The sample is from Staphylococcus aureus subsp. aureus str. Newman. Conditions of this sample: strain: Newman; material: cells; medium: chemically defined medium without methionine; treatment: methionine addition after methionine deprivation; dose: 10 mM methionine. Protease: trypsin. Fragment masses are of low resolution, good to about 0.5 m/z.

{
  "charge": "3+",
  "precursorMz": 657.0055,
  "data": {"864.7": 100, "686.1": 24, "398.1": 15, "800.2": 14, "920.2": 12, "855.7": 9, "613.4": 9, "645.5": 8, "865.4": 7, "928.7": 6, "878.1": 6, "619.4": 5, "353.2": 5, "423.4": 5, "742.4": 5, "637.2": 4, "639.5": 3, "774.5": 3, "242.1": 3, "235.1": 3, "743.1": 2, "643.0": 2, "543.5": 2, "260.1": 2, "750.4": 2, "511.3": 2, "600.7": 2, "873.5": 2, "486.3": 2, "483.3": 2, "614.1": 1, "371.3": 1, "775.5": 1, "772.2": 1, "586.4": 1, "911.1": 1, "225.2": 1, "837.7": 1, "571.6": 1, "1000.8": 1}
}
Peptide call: IQEDIGLDVLVHGEFER (prob. 99%)
Chemical formula: C87H137N23O29; Monoisotopic mass: 1967.9953 Da; Mass error: -0.3 ppm; Intensity explained: 67%; Bonds covered: 8 of 16; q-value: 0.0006; Protein's organism: Staphylococcus aureus; Observed mass: 1967.995 Da; Order not shown by the fragments: G6-D8, V9-V11, G13-R17
Assigned peaks: b2 (242.1), b3-H2O (353.2), y9++ (543.5), y16-H2O+++ (613.4), y5 (637.2), y12++ (686.1), y13++ (742.4), y6 (774.5), y6 iso1 (775.5), y14++ (800.2), y15-H2O++ or y15-NH3++ (855.7), y15++ (864.7), y16++ (928.7)